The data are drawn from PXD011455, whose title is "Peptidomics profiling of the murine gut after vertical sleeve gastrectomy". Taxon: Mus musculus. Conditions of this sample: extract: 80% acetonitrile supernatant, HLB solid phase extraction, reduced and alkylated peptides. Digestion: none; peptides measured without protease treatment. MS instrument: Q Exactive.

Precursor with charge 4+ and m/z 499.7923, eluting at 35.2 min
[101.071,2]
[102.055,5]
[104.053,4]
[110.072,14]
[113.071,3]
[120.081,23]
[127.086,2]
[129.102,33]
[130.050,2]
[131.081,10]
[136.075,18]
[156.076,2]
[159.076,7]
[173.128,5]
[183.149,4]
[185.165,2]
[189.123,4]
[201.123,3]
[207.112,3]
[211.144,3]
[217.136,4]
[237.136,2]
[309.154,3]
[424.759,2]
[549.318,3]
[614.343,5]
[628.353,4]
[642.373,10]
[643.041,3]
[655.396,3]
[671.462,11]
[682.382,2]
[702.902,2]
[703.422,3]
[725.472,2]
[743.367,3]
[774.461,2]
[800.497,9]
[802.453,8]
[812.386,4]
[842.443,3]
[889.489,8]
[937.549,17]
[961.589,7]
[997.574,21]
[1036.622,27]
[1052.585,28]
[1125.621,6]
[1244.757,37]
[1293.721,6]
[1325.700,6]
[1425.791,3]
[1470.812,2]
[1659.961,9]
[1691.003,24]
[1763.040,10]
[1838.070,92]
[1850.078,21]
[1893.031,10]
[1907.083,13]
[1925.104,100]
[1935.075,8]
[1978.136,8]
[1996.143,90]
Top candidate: ASFIRKAADVHEVRKVLG
Reliability: 0.99
Other candidates: nothing close
Mods: none; Formula: C89H150N28O24; Bonds covered: 10 of 17; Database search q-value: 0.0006; Organism: Mus musculus; Precursor neutral mass: 1995.140 Da; Residues whose order the peaks leave open: I4-K6, A8-D9, V13-V16, L17-G18
Fragment ions:
m/z 1925.10: y17
m/z 1838.07: y16
m/z 1996.14: precursor
m/z 1036.62: y9
m/z 1691.00: y15
m/z 120.08: imm. F
m/z 937.55: y8
m/z 110.07: imm. H
m/z 1907.08: y17-H2O
m/z 642.37: y17^3
m/z 131.08: a2
m/z 800.50: y7
m/z 159.08: b2
m/z 1293.72: y12
m/z 1325.70: b12
m/z 102.06: imm. E
m/z 189.12: y2
m/z 703.42: b6
m/z 774.46: b7
m/z 237.14: int VH
m/z 702.90: y13-NH3^2